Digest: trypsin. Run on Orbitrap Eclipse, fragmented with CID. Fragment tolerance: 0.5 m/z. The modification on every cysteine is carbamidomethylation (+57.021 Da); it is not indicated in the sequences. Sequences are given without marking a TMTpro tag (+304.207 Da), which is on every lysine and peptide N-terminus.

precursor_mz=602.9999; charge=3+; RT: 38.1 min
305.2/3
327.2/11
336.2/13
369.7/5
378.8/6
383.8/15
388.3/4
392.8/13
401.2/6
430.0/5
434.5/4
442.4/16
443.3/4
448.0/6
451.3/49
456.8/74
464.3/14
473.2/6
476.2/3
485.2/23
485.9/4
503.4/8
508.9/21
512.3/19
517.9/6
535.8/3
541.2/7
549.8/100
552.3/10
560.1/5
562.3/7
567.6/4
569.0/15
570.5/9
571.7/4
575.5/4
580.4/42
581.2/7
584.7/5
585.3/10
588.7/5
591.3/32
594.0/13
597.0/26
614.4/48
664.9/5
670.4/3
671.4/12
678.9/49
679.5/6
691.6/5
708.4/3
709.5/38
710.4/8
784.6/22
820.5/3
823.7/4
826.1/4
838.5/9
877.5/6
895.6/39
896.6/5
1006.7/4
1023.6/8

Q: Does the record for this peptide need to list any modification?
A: Modifications to report: none.

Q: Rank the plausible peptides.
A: HQTLQGEEEK
Conf.: confident, 99%

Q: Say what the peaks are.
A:
y1: 451.3
y2: 580.4
y3: 709.5
y4: 838.5
y5: 895.6
y6: 1023.6
y6^2: 512.3
y7^2: 569.0
b1: 442.4
b2: 570.5
b3: 671.4
b3^2: 336.2
b4: 784.6
b4^2: 392.8
b5^2: 456.8
b6^2: 485.2
b7^2: 549.8
b8^2: 614.4
b9^2: 678.9
y4-H2O: 820.5
b2-H2O: 552.3
precursor-H2O^3: 597.0
b1 isotope: 443.3
y2 isotope: 581.2
y3 isotope: 710.4
y5 isotope: 896.6

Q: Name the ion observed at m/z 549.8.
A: m/z 549.8: b7^2, the first 7 residues (HQTLQGE), charge 2+.

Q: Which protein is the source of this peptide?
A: Phage shock protein A (DEJ47_09935, A0A5P2BA04), residues 109 to 118 (other genes whose proteins hold it: 5).

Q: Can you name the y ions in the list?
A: y1, y2, y3, y4, y5, y6 and y7.